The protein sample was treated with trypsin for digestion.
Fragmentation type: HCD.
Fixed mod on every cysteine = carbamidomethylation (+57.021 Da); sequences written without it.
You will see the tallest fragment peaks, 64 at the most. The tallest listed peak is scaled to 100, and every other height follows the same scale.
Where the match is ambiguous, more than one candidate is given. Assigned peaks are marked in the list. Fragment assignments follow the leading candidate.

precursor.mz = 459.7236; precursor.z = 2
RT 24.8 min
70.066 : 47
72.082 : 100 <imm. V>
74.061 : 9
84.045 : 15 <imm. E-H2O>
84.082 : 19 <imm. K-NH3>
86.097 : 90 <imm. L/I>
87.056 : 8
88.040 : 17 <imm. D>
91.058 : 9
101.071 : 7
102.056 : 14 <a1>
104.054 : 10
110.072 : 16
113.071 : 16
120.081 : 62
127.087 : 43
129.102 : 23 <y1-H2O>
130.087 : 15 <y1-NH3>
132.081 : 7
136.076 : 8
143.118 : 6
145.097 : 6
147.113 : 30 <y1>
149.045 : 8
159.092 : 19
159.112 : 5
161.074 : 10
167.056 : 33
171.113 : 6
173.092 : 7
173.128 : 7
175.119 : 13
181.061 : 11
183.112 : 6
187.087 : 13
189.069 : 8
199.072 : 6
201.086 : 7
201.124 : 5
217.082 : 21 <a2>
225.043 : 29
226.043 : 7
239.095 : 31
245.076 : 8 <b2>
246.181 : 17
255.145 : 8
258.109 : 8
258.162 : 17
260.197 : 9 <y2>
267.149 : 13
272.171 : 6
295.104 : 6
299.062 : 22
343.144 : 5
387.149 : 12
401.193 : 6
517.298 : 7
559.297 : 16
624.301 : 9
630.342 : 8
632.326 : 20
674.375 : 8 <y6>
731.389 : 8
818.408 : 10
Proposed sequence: EDEVADLK
Match confidence: weak, 50%
Alternative assignments: DEDGLEIK, very weak, 5%; another sequence or form, weak, 45%
Observed mass: 917.433 Da